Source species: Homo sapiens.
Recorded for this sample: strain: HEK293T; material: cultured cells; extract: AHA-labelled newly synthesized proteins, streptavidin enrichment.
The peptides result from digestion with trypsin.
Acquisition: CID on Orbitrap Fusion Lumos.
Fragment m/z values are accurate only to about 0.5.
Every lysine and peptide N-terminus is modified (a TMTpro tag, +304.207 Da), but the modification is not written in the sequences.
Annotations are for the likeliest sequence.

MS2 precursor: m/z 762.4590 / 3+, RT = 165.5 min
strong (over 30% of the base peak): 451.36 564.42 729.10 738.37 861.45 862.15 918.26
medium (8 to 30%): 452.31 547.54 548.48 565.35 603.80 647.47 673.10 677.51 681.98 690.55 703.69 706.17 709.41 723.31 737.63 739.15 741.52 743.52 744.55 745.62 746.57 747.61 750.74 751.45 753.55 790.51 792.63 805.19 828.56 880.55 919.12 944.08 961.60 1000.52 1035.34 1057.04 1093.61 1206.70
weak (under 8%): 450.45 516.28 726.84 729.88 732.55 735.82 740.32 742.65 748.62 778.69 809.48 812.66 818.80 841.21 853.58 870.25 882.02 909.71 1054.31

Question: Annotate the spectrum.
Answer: y1 +K at 451.36 | y2 +I at 564.42 | y3 +L at 677.51 | y4 +D at 792.63 | y10++ at 703.69 | b4 at 809.48 | b5 +A at 880.55 | b7 +NV at 1093.61 | b7++ at 547.54 | b8 +L at 1206.70 | b8++ at 603.80 | b9++ +S at 647.47 | b11++ +SL at 747.61 | b12++ +D at 805.19 | b13++ +L at 861.45 | b14++ +I at 918.26 | b10-H2O++ at 681.98 | y1 isotope at 452.31 | y2 isotope at 565.35

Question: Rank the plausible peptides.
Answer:
#1 LYDIANVLSSLDLIK: 99%

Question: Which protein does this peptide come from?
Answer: Transcription factor E2F8 (E2F8, A0AVK6), residues 315 to 329.

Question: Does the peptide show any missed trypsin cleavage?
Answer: It has none.

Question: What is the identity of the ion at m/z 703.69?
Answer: The identity of the m/z 703.69 peak is y10++: the last 10 residues (NVLSSLDLIK), charge 2+.

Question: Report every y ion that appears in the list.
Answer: y1, y2, y3, y4 and y10.